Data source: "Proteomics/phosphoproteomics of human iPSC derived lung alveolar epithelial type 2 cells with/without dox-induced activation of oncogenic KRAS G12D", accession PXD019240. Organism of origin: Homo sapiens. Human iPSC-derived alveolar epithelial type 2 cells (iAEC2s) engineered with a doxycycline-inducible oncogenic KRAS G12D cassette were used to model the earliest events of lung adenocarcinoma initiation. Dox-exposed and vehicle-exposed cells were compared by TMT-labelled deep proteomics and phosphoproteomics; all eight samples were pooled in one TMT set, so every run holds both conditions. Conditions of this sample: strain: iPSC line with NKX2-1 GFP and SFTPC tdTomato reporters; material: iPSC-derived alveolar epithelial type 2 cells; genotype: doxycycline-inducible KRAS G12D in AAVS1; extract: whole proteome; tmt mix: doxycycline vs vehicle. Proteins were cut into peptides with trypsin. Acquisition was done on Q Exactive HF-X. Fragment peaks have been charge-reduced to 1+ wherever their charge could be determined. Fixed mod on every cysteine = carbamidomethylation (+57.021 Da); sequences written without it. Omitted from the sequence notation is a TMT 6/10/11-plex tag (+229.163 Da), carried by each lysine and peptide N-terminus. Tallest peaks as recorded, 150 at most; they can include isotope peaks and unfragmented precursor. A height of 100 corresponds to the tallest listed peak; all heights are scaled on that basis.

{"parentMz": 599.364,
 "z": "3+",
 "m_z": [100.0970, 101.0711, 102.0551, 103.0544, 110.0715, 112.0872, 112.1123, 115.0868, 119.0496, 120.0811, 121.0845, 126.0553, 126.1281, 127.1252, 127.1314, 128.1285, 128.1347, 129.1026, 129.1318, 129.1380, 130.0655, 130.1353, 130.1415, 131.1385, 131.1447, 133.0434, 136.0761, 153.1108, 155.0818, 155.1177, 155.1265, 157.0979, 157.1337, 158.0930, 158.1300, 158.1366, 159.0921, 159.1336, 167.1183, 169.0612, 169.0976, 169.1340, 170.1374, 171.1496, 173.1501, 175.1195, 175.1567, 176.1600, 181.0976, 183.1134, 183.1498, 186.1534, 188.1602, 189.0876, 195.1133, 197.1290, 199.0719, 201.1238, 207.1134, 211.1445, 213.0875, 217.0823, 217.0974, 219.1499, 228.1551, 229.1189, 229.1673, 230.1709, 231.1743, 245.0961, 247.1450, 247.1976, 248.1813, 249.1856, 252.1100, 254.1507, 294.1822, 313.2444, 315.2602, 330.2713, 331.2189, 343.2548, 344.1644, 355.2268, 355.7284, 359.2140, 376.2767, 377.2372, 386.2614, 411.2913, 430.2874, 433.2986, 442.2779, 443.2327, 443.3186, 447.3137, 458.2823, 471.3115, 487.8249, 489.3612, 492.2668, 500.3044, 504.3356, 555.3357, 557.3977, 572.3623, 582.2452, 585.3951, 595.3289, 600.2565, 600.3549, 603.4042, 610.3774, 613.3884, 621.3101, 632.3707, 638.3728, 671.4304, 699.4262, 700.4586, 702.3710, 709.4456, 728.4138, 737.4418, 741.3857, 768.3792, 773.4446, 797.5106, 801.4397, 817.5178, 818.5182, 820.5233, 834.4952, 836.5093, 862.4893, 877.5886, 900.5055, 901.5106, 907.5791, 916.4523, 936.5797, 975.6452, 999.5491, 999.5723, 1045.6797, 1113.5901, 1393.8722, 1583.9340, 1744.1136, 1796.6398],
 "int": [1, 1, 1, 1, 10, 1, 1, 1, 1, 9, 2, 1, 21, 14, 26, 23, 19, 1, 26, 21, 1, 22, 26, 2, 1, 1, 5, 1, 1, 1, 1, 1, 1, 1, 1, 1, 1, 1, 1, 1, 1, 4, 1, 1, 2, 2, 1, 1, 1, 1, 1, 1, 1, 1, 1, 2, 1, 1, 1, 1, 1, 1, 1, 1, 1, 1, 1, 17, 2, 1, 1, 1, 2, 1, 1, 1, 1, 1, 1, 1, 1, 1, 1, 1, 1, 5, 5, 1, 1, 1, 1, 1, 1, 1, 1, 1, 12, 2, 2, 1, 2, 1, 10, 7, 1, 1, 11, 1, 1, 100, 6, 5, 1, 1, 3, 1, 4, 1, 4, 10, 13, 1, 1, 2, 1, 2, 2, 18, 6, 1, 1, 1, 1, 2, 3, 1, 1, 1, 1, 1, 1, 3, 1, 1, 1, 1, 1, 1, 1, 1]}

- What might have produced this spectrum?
  1. EVPM(+15.99)VVVPPVGAK | confident, 99%

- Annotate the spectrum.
  * 376.28 = y1
* 447.31 = y2
* 504.34 = y3
* 603.40 = y4
* 700.46 = y5
* 797.51 = y6
* 359.21 = b1
* 458.28 = b2
* 555.34 = b3
* 702.37 = b4
* 801.44 = b5
* 900.51 = b6
* 999.57 = b7
* 585.40 = y4-H2O
* 638.37 = b4-CH4SO
* 737.44 = b5-CH4SO
* 836.51 = b6-CH4SO
* 331.22 = a1
* 430.29 = a2
* 773.44 = a5
* 129.10 = internal-VG-CO
* 157.10 = internal-VG
* 167.12 = internal-PP-CO
* 169.13 = internal-VP-CO
* 195.11 = internal-PP
* 197.13 = internal-VP
* 245.10 = internal-PM(+15.99)
* 254.15 = internal-PVG
* 294.18 = internal-VPP
* 344.16 = internal-VPM(+15.99)
* 443.23 = internal-VPM(+15.99)V
* 102.06 = immonium E
* 230.17 = cleaved tag
* 126.13 = reporter ion
* 127.13 = reporter ion
* 127.13 = reporter ion
* 128.13 = reporter ion
* 128.13 = reporter ion
* 129.13 = reporter ion
* 129.14 = reporter ion
* 130.14 = reporter ion
* 130.14 = reporter ion
* 131.14 = reporter ion
* 131.14 = reporter ion
* 170.14 = internal-VP-CO M+1
* 231.17 = cleaved tag M+1

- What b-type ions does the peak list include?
  b1, b2, b3, b4, b5, b6 and b7.

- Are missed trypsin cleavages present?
  No.

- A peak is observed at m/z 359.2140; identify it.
  m/z 359.2140, ion b1, the first residue (E), charge 1+.